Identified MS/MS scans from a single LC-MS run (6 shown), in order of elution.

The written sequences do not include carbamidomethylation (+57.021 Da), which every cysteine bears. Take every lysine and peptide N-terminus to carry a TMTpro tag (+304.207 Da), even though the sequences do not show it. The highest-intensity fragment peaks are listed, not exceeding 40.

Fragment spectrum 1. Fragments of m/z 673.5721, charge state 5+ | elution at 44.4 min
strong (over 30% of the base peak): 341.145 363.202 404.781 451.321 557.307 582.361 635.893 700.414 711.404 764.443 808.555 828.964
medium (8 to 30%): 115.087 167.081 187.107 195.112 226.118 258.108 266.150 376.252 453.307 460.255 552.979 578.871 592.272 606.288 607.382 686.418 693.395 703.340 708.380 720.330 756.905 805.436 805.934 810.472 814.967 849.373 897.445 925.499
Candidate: AKPPPGGGEQEPPPPPAPQDVEMK picked at isotope +1
Reliability: secure, 99%
Mods: only the fixed ones
Matched intensity: 86%
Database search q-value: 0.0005
Interpreted peaks: [(451.321, "y1"), (582.361, "y2"), (711.404, "y3"), (810.472, "y4"), (925.499, "y5"), (708.380, "y10++"), (756.905, "y11++"), (805.436, "y12++"), (376.252, "b1"), (808.555, "b2"), (404.781, "b2++"), (453.307, "b3++"), (578.871, "b6++"), (607.382, "b7++"), (635.893, "b8++"), (700.414, "b9++"), (764.443, "b10++"), (828.964, "b11++"), (693.395, "y3-H2O"), (195.112, "internal PP"), (226.118, "internal PQ"), (258.108, "internal EQ"), (266.150, "internal PPA"), (341.145, "internal PQD"), (363.202, "internal PPPA"), (460.255, "internal PPPPA"), (557.307, "internal PPPPPA"), (606.288, "internal PPAPQD"), (805.934, "y12++ M+1")]

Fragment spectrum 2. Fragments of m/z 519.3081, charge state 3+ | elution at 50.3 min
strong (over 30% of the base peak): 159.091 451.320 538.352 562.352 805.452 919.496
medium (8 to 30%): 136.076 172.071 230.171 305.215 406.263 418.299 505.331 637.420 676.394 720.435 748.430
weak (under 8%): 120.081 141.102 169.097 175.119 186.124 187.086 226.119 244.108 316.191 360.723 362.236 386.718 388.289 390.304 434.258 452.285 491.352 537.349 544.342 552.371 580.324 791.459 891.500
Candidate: LSGWGNVSK
Reliability: secure, 99%
Mods: only the fixed ones
Matched intensity: 76%
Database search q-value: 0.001
Interpreted peaks: [(451.320, "y1"), (538.352, "y2"), (637.420, "y3"), (418.299, "b1"), (505.331, "b2"), (562.352, "b3"), (748.430, "b4"), (805.452, "b5"), (919.496, "b6"), (791.459, "y5-NH3"), (544.342, "b3-H2O"), (390.304, "a1"), (720.435, "a4"), (891.500, "a6"), (172.071, "internal GN"), (244.108, "internal GW"), (159.091, "W immonium"), (305.215, "tag ion")]

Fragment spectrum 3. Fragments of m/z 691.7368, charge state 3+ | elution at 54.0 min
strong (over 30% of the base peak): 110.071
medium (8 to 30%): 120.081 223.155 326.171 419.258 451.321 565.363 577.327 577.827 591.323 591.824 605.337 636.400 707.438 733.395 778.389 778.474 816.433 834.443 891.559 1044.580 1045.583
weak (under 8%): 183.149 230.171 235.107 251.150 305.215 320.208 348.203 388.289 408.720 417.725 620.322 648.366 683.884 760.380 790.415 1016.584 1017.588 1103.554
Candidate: NWQTPLHIAAANK picked at isotope +1
Reliability: secure, 99%
Mods: only the fixed ones
Matched intensity: 74%
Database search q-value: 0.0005
Interpreted peaks: [(451.321, "y1"), (565.363, "y2"), (636.400, "y3"), (707.438, "y4"), (778.474, "y5"), (891.559, "y6"), (419.258, "b1"), (605.337, "b2"), (733.395, "b3"), (834.443, "b4"), (1044.580, "b6"), (591.323, "b7++"), (816.433, "b4-H2O"), (1016.584, "a6"), (223.155, "internal LH-CO"), (251.150, "internal LH"), (348.203, "internal PLH"), (110.071, "H immonium"), (305.215, "tag ion"), (591.824, "b7++ M+1"), (1017.588, "a6 M+1"), (1045.583, "b6 M+1")]

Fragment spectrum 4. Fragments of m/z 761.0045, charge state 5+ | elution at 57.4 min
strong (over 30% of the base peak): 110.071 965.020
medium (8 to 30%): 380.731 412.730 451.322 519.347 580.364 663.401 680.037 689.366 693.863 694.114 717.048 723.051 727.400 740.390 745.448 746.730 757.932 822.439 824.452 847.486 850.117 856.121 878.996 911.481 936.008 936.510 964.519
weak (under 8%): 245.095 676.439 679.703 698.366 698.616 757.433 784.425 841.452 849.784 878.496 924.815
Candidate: TIPELSVRPSELEDGHTALNTHSVSPM[Oxidation]EK picked at isotope +2
Reliability: probable, 85%
Could also be: something unlisted [outside chance, 15%]
Mods: oxidation on M27
Matched intensity: 69%
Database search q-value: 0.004
Interpreted peaks: [(451.322, "y1"), (580.364, "y2"), (727.400, "y3"), (824.452, "y4"), (412.730, "y4++"), (911.481, "y5"), (519.347, "b2"), (745.448, "b4"), (757.433, "b11++"), (878.496, "b13++"), (936.008, "b14++"), (964.519, "b15++"), (663.401, "y3-CH4SO"), (380.731, "y4-CH4SO++"), (847.486, "y5-CH4SO"), (245.095, "internal PM[Oxidation]"), (110.071, "H immonium"), (757.932, "b11++ M+1"), (878.996, "b13++ M+1"), (936.510, "b14++ M+1"), (965.020, "b15++ M+1")]

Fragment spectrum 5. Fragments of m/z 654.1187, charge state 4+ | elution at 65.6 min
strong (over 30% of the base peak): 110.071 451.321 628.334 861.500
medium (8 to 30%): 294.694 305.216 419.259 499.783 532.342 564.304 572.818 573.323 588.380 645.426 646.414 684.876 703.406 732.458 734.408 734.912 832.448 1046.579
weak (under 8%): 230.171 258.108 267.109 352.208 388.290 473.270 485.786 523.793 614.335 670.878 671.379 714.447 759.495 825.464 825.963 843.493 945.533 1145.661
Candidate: NLLSEHEQLVVTLEDHK picked at isotope +1
Reliability: secure, 99%
Mods: only the fixed ones
Matched intensity: 89%
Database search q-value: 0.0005
Interpreted peaks: [(451.321, "y1"), (588.380, "y2"), (294.694, "y2++"), (703.406, "y3"), (352.208, "y3++"), (832.448, "y4"), (945.533, "y5"), (473.270, "y5++"), (1046.579, "y6"), (523.793, "y6++"), (573.323, "y7++"), (419.259, "b1"), (532.342, "b2"), (645.426, "b3"), (732.458, "b4"), (861.500, "b5"), (499.783, "b6++"), (564.304, "b7++"), (628.334, "b8++"), (684.876, "b9++"), (734.408, "b10++"), (714.447, "b4-H2O"), (843.493, "b5-H2O"), (825.464, "b12-H2O++"), (258.108, "internal EQ"), (267.109, "internal EH"), (110.071, "H immonium"), (305.216, "tag ion"), (734.912, "b10++ M+1"), (825.963, "b12-H2O++ M+1")]

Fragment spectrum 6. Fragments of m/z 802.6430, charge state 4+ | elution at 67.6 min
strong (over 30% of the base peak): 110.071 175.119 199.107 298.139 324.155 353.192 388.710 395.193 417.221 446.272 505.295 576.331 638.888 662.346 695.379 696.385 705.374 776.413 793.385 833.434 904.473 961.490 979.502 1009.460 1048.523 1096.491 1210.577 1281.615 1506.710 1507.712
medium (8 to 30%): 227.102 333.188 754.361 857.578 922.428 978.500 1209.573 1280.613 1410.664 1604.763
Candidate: AEAEAGAGSPTSTPAPPEALSSEMSELSAR picked at isotope +2
Reliability: secure, 99%
Mods: only the fixed ones
Matched intensity: 73%
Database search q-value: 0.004
Interpreted peaks: [(175.119, "y1"), (333.188, "y3"), (446.272, "y4"), (662.346, "y6"), (793.385, "y7"), (922.428, "y8"), (1009.460, "y9"), (1096.491, "y10"), (1209.573, "y11"), (1280.613, "y12"), (1506.710, "y14"), (505.295, "b2"), (576.331, "b3"), (705.374, "b4"), (776.413, "b5"), (833.434, "b6"), (904.473, "b7"), (961.490, "b8"), (1048.523, "b9"), (199.107, "internal PT"), (227.102, "internal PE"), (298.139, "internal PEA"), (324.155, "internal PPE"), (395.193, "internal APPE"), (1210.577, "y11 M+1"), (1281.615, "y12 M+1"), (1507.712, "y14 M+1")]

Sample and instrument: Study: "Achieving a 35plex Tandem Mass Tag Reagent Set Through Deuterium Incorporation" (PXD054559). Taxon: Homo sapiens. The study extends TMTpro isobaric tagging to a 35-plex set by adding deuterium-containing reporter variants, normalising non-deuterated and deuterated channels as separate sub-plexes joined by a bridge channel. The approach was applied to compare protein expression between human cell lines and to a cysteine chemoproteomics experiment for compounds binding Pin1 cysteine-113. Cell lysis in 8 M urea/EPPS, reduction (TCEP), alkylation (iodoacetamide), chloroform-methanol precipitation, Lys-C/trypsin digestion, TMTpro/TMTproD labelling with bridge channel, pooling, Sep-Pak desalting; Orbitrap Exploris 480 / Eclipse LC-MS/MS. Recorded for this sample: material: cells. The peptides come from proteins digested with trypsin. Method used for fragmentation: HCD.